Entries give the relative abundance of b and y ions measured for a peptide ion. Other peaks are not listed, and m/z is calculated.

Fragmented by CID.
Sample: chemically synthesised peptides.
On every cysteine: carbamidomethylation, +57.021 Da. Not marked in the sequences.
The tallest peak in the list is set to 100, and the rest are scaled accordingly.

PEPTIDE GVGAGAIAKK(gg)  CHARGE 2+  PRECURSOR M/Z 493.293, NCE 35
Mz 157.097 Int 6.0 b2+
Mz 214.119 Int 13.0 b3+
Mz 261.156 Int 21.0 y1+
Mz 285.156 Int 22.0 b4+
Mz 342.177 Int 12.0 b5+
Mz 351.219 Int 4.0 y6++
Mz 363.219 Int 2.0 b9++
Mz 386.737 Int 8.0 y7++
Mz 389.251 Int 28.0 y2+
Mz 413.214 Int 19.0 b6+
Mz 415.248 Int 60.0 y8++
Mz 460.288 Int 100.0 y3+
Mz 464.782 Int 19.0 y9++
Mz 526.298 Int 27.0 b7+
Mz 573.372 Int 76.0 y4+
Mz 597.336 Int 17.0 b8+
Mz 644.409 Int 31.0 y5+
Mz 701.430 Int 87.0 y6+
Mz 725.430 Int 17.0 b9+
Mz 772.468 Int 8.0 y7+
Mz 829.489 Int 26.0 y8+

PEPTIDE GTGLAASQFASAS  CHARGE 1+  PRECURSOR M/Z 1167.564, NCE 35
Mz 471.256 Int 2.2 b6+
Mz 558.288 Int 2.2 b7+
Mz 610.283 Int 4.3 y6+
Mz 686.347 Int 6.5 b8+
Mz 697.315 Int 3.3 y7+
Mz 768.352 Int 7.6 y8+
Mz 833.415 Int 14.1 b9+
Mz 839.389 Int 6.5 y9+
Mz 904.452 Int 23.9 b10+
Mz 952.473 Int 1.1 y10+
Mz 991.484 Int 25.0 b11+
Mz 1009.495 Int 8.7 y11+
Mz 1062.521 Int 100.0 b12+
Mz 1110.543 Int 2.2 y12+

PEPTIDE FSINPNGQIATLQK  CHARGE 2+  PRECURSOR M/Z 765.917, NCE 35
Mz 235.108 Int 2.1 b2+
Mz 275.171 Int 2.1 y2+
Mz 388.255 Int 12.5 y3+
Mz 462.235 Int 16.7 b4+
Mz 489.303 Int 16.7 y4+
Mz 535.304 Int 22.9 y10++
Mz 560.340 Int 16.7 y5+
Mz 592.325 Int 25.0 y11++
Mz 648.867 Int 10.4 y12++
Mz 673.330 Int 12.5 b6+
Mz 730.352 Int 6.2 b7+
Mz 801.483 Int 4.2 y7+
Mz 858.410 Int 18.8 b8+
Mz 971.495 Int 41.7 b9+
Mz 972.547 Int 33.3 y9+
Mz 1042.532 Int 6.2 b10+
Mz 1069.600 Int 100.0 y10+
Mz 1143.579 Int 2.1 b11+
Mz 1183.643 Int 22.9 y11+
Mz 1384.722 Int 4.2 b13+

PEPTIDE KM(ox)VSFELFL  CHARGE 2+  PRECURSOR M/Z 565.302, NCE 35
Mz 276.138 Int 1.0 b2+
Mz 279.170 Int 24.0 y2+
Mz 375.206 Int 4.0 b3+
Mz 392.254 Int 4.0 y3+
Mz 426.220 Int 12.0 b7++
Mz 462.238 Int 2.0 b4+
Mz 499.754 Int 100.0 b8++
Mz 521.297 Int 5.0 y4+
Mz 609.307 Int 5.0 b5+
Mz 668.365 Int 2.0 y5+
Mz 738.349 Int 9.0 b6+
Mz 755.397 Int 2.0 y6+
Mz 851.433 Int 60.0 b7+
Mz 998.502 Int 14.0 b8+

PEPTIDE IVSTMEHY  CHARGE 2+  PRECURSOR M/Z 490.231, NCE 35
Mz 182.081 Int 7.0 y1+
Mz 213.160 Int 29.0 b2+
Mz 300.192 Int 4.0 b3+
Mz 384.155 Int 2.0 y6++
Mz 399.694 Int 7.0 b7++
Mz 448.183 Int 4.0 y3+
Mz 532.280 Int 2.0 b5+
Mz 579.223 Int 4.0 y4+
Mz 680.271 Int 5.0 y5+
Mz 767.303 Int 100.0 y6+
Mz 798.381 Int 8.0 b7+
Mz 866.371 Int 3.0 y7+

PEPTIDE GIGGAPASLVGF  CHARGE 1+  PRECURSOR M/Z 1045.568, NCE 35
Mz 356.193 Int 2.0 b5+
Mz 522.292 Int 2.0 y5+
Mz 524.283 Int 7.0 b7+
Mz 593.329 Int 6.0 y6+
Mz 611.315 Int 7.0 b8+
Mz 690.382 Int 95.0 y7+
Mz 724.399 Int 39.0 b9+
Mz 761.419 Int 11.0 y8+
Mz 818.441 Int 3.0 y9+
Mz 823.467 Int 100.0 b10+
Mz 875.462 Int 37.0 y10+
Mz 880.489 Int 32.0 b11+